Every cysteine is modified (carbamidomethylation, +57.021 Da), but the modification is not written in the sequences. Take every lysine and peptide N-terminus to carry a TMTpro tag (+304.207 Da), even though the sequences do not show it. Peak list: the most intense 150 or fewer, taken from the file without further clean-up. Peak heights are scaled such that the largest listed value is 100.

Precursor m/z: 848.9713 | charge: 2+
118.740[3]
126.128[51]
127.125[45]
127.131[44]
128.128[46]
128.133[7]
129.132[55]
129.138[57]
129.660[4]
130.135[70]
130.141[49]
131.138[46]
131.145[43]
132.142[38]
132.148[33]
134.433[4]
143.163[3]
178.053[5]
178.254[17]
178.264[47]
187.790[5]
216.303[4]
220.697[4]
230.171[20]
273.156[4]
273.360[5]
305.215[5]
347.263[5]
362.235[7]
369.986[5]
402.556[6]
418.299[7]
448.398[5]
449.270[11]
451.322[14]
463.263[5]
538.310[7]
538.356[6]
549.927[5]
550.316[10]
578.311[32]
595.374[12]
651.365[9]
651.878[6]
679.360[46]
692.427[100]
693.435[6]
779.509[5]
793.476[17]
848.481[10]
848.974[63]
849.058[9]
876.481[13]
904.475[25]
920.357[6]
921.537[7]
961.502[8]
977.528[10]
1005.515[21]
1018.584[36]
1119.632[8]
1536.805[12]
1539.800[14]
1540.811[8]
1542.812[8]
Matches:
1. GSETPGATPGSK (0.99)
Formula: C60[13C]14H123N15[15N]4O25
Explained intensity: 80%
Cleavages seen: 10 of 11
Organism: Mus musculus
Ions assigned:
* 451.32 = y1
* 538.36 = y2
* 595.37 = y3
* 692.43 = y4
* 793.48 = y5
* 921.54 = y7
* 1018.58 = y8
* 1119.63 = y9
* 362.24 = b1
* 449.27 = b2
* 578.31 = b3
* 679.36 = b4
* 904.48 = b7
* 1005.52 = b8
* 550.32 = a3
* 651.37 = a4
* 876.48 = a7
* 977.53 = a8
* 848.97 = precursor(2+)
* 305.22 = whole tag
* 126.13 = reporter ion
* 127.13 = reporter ion
* 127.13 = reporter ion
* 128.13 = reporter ion
* 128.13 = reporter ion
* 129.13 = reporter ion
* 129.14 = reporter ion
* 130.14 = reporter ion
* 130.14 = reporter ion
* 131.14 = reporter ion
* 131.15 = reporter ion
* 132.14 = reporter ion
* 132.15 = reporter ion
* 693.44 = y4 isotope

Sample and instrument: The origin of the sample is Mus musculus. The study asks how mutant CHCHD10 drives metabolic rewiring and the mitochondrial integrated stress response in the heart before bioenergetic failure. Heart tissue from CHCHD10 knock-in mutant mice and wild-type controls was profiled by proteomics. Experimental condition: material: heart. The protein sample was treated with trypsin for digestion. The instrument was Orbitrap Fusion Lumos, and the fragmentation method was HCD.